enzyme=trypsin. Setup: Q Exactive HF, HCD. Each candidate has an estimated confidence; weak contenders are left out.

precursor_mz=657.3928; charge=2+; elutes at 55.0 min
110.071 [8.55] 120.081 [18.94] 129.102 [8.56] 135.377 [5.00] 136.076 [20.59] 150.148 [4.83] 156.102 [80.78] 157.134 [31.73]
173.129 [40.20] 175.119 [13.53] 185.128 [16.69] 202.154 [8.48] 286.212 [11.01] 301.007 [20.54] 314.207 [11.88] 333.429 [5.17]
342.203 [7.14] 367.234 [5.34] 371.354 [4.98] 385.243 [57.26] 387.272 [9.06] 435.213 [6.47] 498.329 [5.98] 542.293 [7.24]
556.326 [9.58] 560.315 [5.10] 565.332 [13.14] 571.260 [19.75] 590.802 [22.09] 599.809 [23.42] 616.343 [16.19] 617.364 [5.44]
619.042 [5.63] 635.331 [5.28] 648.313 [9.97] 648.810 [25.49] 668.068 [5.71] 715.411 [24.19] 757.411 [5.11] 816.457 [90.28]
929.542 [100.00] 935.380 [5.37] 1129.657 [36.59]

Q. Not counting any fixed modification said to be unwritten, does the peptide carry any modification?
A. Yes, it carries lactylation on K3.

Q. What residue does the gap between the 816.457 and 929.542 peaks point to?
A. Gap 113.085: leucine or isoleucine (L/I), residue mass 113.084.

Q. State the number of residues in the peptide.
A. Peptide length = 11 residues.

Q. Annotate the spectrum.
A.
157.134	a2
175.119	y1
185.128	b2
286.212	internal IK[Lactyl]-CO
314.207	internal IK[Lactyl]
367.234	b3-H2O
385.243	b3
387.272	y3
498.329	b4
556.326	y9-H2O++
565.332	y9++
616.343	y5
715.411	y6
816.457	y7
929.542	y8
1129.657	y9

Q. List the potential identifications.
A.
1) AIK[Lactyl]LTVNDLVR, probability 90%

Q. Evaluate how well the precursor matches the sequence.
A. The mass error is -0.3 ppm, as the calculated m/z is 657.3930.